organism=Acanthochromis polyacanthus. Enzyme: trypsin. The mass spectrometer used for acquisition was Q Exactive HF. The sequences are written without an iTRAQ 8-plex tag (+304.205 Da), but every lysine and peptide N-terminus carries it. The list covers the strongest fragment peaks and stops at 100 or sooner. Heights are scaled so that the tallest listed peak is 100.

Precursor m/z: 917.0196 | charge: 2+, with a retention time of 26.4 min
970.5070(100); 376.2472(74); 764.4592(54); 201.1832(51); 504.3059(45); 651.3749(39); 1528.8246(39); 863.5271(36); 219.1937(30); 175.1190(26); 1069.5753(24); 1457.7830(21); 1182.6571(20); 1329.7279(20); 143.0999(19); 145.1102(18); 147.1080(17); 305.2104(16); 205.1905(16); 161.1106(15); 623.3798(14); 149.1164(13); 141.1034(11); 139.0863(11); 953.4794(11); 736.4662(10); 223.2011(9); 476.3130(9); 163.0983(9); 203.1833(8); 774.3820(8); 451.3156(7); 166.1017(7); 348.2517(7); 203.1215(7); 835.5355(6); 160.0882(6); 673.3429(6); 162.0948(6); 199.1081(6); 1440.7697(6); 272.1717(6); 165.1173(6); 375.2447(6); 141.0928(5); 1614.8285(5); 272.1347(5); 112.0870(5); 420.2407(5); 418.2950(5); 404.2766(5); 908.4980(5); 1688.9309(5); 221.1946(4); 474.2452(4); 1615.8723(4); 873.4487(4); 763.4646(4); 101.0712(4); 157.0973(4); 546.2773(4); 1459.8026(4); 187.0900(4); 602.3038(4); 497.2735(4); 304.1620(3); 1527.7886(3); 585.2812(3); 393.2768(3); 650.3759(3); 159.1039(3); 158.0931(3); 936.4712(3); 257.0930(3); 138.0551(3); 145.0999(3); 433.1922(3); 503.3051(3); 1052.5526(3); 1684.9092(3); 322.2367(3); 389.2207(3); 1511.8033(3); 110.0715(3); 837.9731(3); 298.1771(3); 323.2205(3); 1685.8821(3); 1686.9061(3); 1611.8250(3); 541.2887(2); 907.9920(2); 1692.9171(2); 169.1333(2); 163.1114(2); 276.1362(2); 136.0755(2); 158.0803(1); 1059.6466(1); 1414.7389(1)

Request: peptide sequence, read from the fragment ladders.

The precursor ion (m/z 917.0196, charge 2+) has a neutral mass of 1832.025 Da.

Take water plus a proton (19.018) as the start and read the y series from the C-terminus:
y1 175.1190: +156.1012 = R
y(n) 474.2452: +299.1262 = a gap, not read here
y(n) 602.3038: +128.0586 = Q
y(n) 673.3429: +71.0391 = A
y(n) 774.3820: +101.0391 = T
y(n) 873.4487: +99.0667 = V
y(n) 970.5070: +97.0583 = P
y(n) 1069.5753: +99.0683 = V
y(n) 1182.6571: +113.0818 = L/I
y(n) 1329.7279: +147.0708 = F
y(n) 1457.7830: +128.0551 = Q
MH+ - last y ion: 375.25 = A with the terminal +304.21

With a proton (1.007) as the starting point, the b ladder from the N-terminus reads:
b1 376.2472: +375.2399 = A with the terminal +304.21
b2 504.3059: +128.0587 = Q
b3 651.3749: +147.0690 = F
b4 764.4592: +113.0843 = L/I
b5 863.5271: +99.0679 = V
b7 1059.6466: +196.1195 = possibly P + V

These steps get as far as AQFLVPVTAQ(299.1262 Da)R, leaving the gaps open. Read L as L or I.

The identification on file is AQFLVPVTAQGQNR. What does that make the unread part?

The gap of 299.1262 is GQN, calculated 299.123.
Whole peptide: calculated 1832.021 Da, measured 1832.025.

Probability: 0.99
Matched peaks:
ion	m/z
y1	175.1190
y4	474.2452
y5	602.3038
y6	673.3429
y7	774.3820
y8	873.4487
y9	970.5070
y10	1069.5753
y11	1182.6571
y12	1329.7279
y13	1457.7830
b1	376.2472
b2	504.3059
b3	651.3749
b4	764.4592
b5	863.5271
b7	1059.6466
y1-NH3	158.0931
y2-NH3	272.1347
y5-NH3	585.2812
y9-NH3	953.4794
y10-NH3	1052.5526
y13-NH3	1440.7697
a1	348.2517
a2	476.3130
a3	623.3798
a4	736.4662
a5	835.5355
prec-NH3^2	908.4980
internal QF	276.1362
internal PVT	298.1771
internal QFL	389.2207
internal PVTAQ	497.2735
Imm-Q	101.0712
Imm-R-NH3	112.0870
tag ion	305.2104